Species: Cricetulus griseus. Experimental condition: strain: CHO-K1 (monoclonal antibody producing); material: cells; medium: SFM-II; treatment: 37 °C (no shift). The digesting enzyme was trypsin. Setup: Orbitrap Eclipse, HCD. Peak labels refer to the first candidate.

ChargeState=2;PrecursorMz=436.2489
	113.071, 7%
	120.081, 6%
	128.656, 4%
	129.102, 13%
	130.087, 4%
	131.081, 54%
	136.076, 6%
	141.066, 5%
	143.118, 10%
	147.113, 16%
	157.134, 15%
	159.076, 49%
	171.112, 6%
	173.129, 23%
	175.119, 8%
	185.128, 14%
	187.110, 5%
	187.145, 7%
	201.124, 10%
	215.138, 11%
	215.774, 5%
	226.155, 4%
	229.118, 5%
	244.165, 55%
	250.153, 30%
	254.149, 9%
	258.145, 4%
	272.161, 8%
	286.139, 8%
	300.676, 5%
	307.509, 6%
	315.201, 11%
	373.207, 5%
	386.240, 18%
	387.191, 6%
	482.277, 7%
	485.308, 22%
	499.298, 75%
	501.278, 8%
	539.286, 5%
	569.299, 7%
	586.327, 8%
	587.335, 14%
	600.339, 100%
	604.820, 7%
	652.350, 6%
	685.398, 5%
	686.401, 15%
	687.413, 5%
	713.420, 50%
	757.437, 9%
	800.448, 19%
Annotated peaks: 147.113 y(1) +K, 244.165 y(2) +P, 315.201 y(3) +A, 386.240 y(4) +A, 485.308 y(5) +V, 600.339 y(6) +D, 713.420 y(7) +L, 800.448 y(8) +S, 159.076 b(2) +AS, 272.161 b(3) +L, 387.191 b(4) +D, 129.102 y(1)-H2O, 130.087 y(1)-NH3, 226.155 y(2)-H2O, 141.066 b(2)-H2O, 254.149 b(3)-H2O, 539.286 b(6)-H2O, 131.081 a(2), 143.118 internal-VA-CO, 171.112 internal-VA, 173.129 internal-SL-CO, 201.124 internal-SL, 229.118 internal-LD, 286.139 internal-DVA
Peptide candidates:
- ASLDVAAPK	99%
Chemical formula: C38H66N10O13
Calculated mass: 870.4811 Da
Precursor error: +2.5 ppm
Matched intensity: 63%
Bonds covered: 8 of 8
From protein: Protein AHNAK2 isoform X2 (Ahnak2, A0A9J7FZR3)
Organism: Cricetulus griseus
Precursor neutral mass: 870.483 Da